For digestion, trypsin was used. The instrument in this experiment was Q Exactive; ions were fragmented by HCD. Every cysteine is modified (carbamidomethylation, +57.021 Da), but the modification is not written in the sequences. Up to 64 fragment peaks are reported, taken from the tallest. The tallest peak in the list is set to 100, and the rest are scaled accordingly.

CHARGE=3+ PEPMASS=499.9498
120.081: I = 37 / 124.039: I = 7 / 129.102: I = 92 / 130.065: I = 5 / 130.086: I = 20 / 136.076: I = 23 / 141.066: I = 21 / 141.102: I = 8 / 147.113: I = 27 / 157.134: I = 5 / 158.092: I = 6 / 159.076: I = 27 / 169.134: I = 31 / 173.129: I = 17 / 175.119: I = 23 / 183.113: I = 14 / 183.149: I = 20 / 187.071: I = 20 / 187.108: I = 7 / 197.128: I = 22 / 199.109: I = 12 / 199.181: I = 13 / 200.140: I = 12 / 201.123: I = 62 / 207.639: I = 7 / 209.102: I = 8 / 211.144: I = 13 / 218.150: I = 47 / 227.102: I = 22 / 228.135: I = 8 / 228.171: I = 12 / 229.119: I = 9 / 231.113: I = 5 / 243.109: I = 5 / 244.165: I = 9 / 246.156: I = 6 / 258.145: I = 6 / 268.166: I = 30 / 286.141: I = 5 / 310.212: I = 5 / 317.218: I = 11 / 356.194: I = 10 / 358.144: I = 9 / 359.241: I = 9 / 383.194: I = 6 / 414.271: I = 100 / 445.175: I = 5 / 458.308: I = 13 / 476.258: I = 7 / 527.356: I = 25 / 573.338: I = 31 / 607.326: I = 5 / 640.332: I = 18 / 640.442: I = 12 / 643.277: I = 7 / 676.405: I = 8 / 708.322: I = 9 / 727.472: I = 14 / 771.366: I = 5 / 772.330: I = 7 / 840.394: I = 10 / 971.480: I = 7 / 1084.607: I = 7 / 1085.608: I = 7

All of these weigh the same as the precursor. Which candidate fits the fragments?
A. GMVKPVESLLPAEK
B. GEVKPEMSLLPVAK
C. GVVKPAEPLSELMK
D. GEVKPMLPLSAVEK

GEVKPEMSLLPVAK, choice B. Number of matched b and y ions: 1 for A, 14 for B, 1 for C and 4 for D.

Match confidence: 0.99
Fragment assignments:
129.102	y1-H2O
130.086	y1-NH3
147.113	y1
159.076	a2
169.134	int(PV-CO)
183.149	int(LP-CO)
187.071	b2
197.128	int(PV)
199.109	b4-NH3 2+
200.140	y2-H2O
201.123	y2-NH3
207.639	y4 2+
211.144	int(LP)
218.150	y2
227.102	int(PE)
228.171	int(VK)
229.119	int(EV)
258.145	a3
268.166	int(PVA)
286.141	b3
310.212	int(LPV)
317.218	y3
358.144	int(PEM)
414.271	y4
445.175	int(PEMS)
527.356	y5
640.332	b6
640.442	y6
727.472	y7
771.366	b7
840.394	b8-H2O
971.480	b9
1084.607	y10
1085.608	y10 13C